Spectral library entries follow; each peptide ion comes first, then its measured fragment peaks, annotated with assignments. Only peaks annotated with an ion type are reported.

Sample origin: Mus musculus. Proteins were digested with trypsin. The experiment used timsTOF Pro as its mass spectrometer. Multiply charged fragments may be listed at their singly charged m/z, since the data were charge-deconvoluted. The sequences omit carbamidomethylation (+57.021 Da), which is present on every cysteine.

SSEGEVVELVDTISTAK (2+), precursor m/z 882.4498
286.099	221	b3-18
361.132	660	b4
415.179	477	int. EGEV
429.236	202	int. LVDT
472.165	350	b5-18
490.177	991	b5
519.315	308	y5
589.240	443	b6
735.388	688	y7
795.407	286	y15^2
834.447	535	y8
947.546	846	y9
1058.573	227	y10-18
1076.582	952	y10
1175.649	999	y11
Confidence in the match: secure, 99%